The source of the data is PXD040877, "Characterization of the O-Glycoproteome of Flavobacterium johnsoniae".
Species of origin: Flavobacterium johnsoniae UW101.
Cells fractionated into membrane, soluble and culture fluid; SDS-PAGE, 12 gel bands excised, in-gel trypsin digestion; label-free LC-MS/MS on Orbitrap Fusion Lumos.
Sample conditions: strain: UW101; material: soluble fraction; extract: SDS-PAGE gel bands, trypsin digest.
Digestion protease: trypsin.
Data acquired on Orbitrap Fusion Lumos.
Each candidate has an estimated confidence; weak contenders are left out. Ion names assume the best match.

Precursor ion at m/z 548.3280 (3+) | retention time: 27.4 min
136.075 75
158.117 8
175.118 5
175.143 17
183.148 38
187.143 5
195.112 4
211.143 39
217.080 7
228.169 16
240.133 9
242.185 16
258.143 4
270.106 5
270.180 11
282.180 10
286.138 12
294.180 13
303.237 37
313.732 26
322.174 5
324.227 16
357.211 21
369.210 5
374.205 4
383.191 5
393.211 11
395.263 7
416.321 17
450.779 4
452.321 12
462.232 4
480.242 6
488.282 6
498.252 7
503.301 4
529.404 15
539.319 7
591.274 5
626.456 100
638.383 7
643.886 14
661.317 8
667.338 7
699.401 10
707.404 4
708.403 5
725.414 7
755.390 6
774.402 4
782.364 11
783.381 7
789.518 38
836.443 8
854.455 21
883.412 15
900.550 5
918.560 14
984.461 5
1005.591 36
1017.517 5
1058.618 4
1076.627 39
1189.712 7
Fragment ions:
mz,ion
175.143,y1 +K(+28.03)
303.237,y2 +K
416.321,y3 +I
529.404,y4 +L
626.456,y5 +P
313.732,y5 2+
789.518,y6 +Y
395.263,y6 2+
918.560,y7 +E
1005.591,y8 +S
503.301,y8 2+
1076.627,y9 +A
1189.712,y10 +I
643.886,y11 2+ +P
708.403,y12 2+ +E
228.169,b2 +VK
357.211,b3 +E
638.383,b6 +PIA
725.414,b7 +S
854.455,b8 +E
1017.517,b9 +Y
158.117,y1-NH3
900.550,y7-H2O
450.779,y7-H2O 2+
1058.618,y9-H2O
699.401,y12-H2O 2+
211.143,b2-NH3
707.404,b7-H2O
836.443,b8-H2O
217.080,internal SE
240.133,internal KE-H2O
242.185,internal IK
258.143,internal KE
282.180,internal PIA
324.227,internal PLI
369.210,internal PIAS
374.205,internal YPL
452.321,internal PLIK
498.252,internal PIASE
661.317,internal PIASEY
136.075,immonium Y
Possible sequences:
1. VKEPIASEYPLIKK(+28.03) - fairly high
Theoretical neutral mass: 1641.9705 Da; Matched intensity: 78%; Cleavages seen: 12 of 13; From protein: Alanine dehydrogenase (Fjoh_0022, A5FP13); Location: 74-87; Species: Flavobacterium johnsoniae; Order taken from the database: V1-K2